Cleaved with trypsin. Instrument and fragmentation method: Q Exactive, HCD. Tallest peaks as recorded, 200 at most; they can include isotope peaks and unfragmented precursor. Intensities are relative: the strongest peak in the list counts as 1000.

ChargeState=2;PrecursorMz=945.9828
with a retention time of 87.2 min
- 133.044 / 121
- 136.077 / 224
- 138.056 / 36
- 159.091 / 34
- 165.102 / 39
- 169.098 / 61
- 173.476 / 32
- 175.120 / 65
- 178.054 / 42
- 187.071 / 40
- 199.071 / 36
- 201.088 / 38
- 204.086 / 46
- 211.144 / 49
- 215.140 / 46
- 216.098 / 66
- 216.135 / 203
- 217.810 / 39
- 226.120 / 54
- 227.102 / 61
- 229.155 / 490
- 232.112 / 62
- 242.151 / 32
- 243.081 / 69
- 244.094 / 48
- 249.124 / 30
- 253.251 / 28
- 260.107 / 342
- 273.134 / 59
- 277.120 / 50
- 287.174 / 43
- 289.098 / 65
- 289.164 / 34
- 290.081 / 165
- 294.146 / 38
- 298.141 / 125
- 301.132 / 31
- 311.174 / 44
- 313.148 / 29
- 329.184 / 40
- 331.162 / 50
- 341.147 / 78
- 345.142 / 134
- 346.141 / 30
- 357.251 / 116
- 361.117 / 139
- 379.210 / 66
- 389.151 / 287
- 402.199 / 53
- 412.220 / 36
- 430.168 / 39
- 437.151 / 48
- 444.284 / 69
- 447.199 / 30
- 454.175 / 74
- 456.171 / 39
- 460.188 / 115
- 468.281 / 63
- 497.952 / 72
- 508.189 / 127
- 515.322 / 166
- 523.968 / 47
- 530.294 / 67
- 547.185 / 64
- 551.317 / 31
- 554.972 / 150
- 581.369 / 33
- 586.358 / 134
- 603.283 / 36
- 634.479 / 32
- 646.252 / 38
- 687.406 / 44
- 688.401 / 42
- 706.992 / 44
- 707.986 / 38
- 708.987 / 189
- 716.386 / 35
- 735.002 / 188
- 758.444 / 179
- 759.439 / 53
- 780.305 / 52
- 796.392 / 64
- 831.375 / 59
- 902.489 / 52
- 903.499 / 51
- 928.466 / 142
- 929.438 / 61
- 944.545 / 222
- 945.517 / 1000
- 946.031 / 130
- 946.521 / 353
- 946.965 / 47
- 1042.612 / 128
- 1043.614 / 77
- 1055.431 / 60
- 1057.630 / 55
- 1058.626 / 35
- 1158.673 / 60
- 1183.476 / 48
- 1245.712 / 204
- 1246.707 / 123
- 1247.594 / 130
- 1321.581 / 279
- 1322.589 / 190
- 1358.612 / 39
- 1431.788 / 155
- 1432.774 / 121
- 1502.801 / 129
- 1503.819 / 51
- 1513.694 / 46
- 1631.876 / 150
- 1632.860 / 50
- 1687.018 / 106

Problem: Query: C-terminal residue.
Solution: It is leucine or isoleucine (L/I).

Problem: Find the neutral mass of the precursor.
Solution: (m/z − 1.00728) × 2 = 1889.951 Da.

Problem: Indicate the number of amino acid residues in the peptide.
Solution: Number of residues: 19.

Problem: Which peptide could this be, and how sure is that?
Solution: VC(+57.02)EAGESTLSVATAASKPL
Estimated confidence: 99%

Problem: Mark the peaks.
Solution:
133.044	immonium C(cam)
211.144	y2-H2O+
229.155	y2+
232.112	a2+
260.107	b2+
287.174	internal ASK
331.162	internal TAAS
345.142	internal AGES
357.251	y3+
361.117	internal C(+57.02)EA
389.151	b3+
444.284	y4+
460.188	b4+
515.322	y5+
586.358	y6+
646.252	b6+
687.406	y7+
716.386	y15++
758.444	y8+
1057.630	y11+
1058.626	y11+ 13C
1158.673	y12+
1245.712	y13+
1246.707	y13+ 13C
1502.801	y16+

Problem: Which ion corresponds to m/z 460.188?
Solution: m/z 460.188 is assigned as b4+, that is, the first 4 residues (VCEA), charge 1+.

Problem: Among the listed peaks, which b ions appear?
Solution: b2, b3, b4 and b6.